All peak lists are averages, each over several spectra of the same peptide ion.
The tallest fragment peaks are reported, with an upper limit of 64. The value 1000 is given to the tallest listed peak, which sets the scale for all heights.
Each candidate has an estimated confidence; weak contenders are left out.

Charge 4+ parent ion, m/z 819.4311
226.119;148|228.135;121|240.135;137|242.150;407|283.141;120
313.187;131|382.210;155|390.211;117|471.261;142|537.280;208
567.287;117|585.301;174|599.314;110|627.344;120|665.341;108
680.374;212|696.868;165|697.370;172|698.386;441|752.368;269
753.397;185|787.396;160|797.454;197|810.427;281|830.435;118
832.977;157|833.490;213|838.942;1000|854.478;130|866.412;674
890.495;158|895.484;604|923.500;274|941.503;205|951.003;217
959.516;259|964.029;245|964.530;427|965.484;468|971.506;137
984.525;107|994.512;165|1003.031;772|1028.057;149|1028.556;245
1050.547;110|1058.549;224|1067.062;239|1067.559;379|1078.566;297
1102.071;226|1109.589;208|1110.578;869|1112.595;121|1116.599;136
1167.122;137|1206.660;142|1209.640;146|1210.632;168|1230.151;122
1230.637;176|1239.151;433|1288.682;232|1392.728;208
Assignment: VAAASAGGIVGSLSQSQLGDLGEKLVNSQFSQR (0.99)
Modified residues: none | Bond coverage: 18 of 32 | Order taken from the database: V1-A3, S5-A6, L13-S14, Q15-L21, G22-E23, S31-R33
Peaks accounted for:
226.119;148 <?>|228.135;121 <GGI internal>|240.135;137 <?>|242.150;407 <b3>|283.141;120 <?>
313.187;131 <b4>|382.210;155 <b5-H2O>|390.211;117 <y3>|471.261;142 <b6>|537.280;208 <y4>
567.287;117 <b8-H2O>|585.301;174 <b8>|599.314;110 <?>|627.344;120 <?>|665.341;108 <y5>
680.374;212 <b9-H2O>|696.868;165 <y12²⁺>|697.370;172 <y12²⁺+i>|698.386;441 <b9>|752.368;269 <y6>
753.397;185 <?>|787.396;160 <?>|797.454;197 <b10>|810.427;281 <?>|830.435;118 <y15-H2O²⁺>
832.977;157 <?>|833.490;213 <?>|838.942;1000 <?>|854.478;130 <b11>|866.412;674 <y7>
890.495;158 <?>|895.484;604 <?>|923.500;274 <b12-H2O>|941.503;205 <b12>|951.003;217 <y17-H2O²⁺>
959.516;259 <?>|964.029;245 <?>|964.530;427 <?>|965.484;468 <y8>|971.506;137 <?>
984.525;107 <?>|994.512;165 <y18-H2O²⁺>|1003.031;772 <?>|1028.057;149 <?>|1028.556;245 <?>
1050.547;110 <?>|1058.549;224 <y19-H2O²⁺>|1067.062;239 <?>|1067.559;379 <y19²⁺>|1078.566;297 <y9>
1102.071;226 <y20-H2O²⁺>|1109.589;208 <?>|1110.578;869 <?>|1112.595;121 <?>|1116.599;136 <?>
1167.122;137 <?>|1206.660;142 <y10>|1209.640;146 <?>|1210.632;168 <?>|1230.151;122 <?>
1230.637;176 <y23-H2O²⁺>|1239.151;433 <?>|1288.682;232 <?>|1392.728;208 <y12>

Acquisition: Material from Escherichia coli was analysed. The experiment used HCD for fragmentation.